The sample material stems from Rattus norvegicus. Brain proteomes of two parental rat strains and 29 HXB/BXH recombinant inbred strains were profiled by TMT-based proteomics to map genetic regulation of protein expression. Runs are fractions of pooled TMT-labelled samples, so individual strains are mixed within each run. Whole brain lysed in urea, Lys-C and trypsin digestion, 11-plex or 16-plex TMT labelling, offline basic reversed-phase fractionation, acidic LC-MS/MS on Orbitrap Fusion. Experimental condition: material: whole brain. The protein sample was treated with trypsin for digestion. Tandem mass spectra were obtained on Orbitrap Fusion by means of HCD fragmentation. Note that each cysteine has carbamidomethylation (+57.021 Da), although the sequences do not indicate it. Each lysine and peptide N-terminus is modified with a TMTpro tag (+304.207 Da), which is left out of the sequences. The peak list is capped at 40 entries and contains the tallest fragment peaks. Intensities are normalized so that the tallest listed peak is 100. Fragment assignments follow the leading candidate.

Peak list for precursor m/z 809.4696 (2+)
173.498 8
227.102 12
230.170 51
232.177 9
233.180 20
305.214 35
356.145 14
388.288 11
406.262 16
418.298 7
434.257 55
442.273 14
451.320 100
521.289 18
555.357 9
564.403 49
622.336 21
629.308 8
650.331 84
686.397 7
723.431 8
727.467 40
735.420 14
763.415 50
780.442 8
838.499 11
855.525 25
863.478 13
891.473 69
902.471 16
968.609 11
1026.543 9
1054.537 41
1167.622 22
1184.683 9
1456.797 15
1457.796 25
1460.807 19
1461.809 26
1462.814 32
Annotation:
451.320  y1
564.403  y2
727.467  y3
855.525  y4
968.609  y5
1184.683  y7
434.257  b1
521.289  b2
650.331  b3
763.415  b4
891.473  b5
1054.537  b6
1167.622  b7
838.499  y4-17
406.262  a1
622.336  a3
735.420  a4
863.478  a5
1026.543  a6
305.214  tag ion
Top hit: ESEIQYLK
Posterior probability: 99%
Competing matches: -
Modifications: only the fixed ones; Calculated mass: 1616.9271 Da; Intensity explained: 68%; Bond coverage: 7 of 7; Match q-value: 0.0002; Source protein: Myosin phosphatase Rho-interacting protein (Mprip, Q9ERE6); Location: 914-921; Precursor neutral mass: 1616.925 Da